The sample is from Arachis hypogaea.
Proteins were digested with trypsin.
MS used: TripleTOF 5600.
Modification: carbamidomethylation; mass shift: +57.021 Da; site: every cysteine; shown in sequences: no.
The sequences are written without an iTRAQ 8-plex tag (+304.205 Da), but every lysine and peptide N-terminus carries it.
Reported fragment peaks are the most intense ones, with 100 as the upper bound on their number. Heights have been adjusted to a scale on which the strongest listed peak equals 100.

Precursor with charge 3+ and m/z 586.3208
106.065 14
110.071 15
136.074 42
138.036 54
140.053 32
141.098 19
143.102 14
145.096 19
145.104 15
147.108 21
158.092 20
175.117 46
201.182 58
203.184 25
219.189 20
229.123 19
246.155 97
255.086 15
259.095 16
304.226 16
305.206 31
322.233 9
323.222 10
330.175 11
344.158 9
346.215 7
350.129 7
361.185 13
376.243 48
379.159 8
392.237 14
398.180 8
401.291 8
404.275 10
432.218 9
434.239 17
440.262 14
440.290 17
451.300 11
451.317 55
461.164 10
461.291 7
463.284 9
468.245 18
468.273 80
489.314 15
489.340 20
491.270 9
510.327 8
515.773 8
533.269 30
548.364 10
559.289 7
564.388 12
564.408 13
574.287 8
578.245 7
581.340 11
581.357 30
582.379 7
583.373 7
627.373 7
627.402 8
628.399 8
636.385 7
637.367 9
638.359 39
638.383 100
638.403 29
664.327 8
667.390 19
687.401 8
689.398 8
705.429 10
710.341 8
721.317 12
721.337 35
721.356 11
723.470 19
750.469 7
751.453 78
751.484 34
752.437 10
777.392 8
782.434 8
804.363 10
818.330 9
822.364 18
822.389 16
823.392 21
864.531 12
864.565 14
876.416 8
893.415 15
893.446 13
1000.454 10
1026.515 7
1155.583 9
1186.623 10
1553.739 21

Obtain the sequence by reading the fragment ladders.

Precursor m/z 586.3208 at 3+ works out to 1755.941 Da neutral mass.

y series, read from the C-terminus, starting from water plus a proton (19.018):
y1 175.117: +156.099 = R
y2 246.155: +71.038 = A
y3 361.185: +115.030 = D
y4 432.218: +71.033 = A
y5 533.269: +101.051 = T
y7 721.337: +188.068 = maybe G + M, or S + T; order not shown
y8 822.389: +101.052 = T
y9 893.415: +71.026 = A
Beyond the last y ion, up to the whole peptide (MH+): 863.53 = a stretch that the mass alone does not identify

The b ions, taken from the N-terminus, build up from a proton (1.007):
b1 468.273: +467.266 = Y with the terminal +304.21
b2 581.357: +113.084 = L/I
b3 638.383: +57.026 = G
b4 751.453: +113.070 = L/I

b 751.453 plus y 893.415 differs from the neutral mass plus two protons by 113.09 = L/I

Partial sequence: YLGLLAT<gap 188.068>TADAR. Any L could be I.

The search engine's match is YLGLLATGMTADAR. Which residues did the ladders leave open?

The gap of 188.068 is GM, calculated 188.062.
Calculated mass 1755.950 Da; observed 1755.941 Da.

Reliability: 0.99
Peak assignments: [(638.38, "b3"), (246.16, "y2"), (468.27, "b1"), (751.45, "b4"), (175.12, "y1"), (136.07, "imm Y"), (721.34, "y7"), (581.36, "b2"), (533.27, "y5"), (158.09, "y1-17"), (723.47, "a4"), (822.39, "y8"), (893.42, "y9"), (864.57, "b5"), (361.19, "y3"), (804.36, "y8-18"), (432.22, "y4"), (344.16, "y3-17")]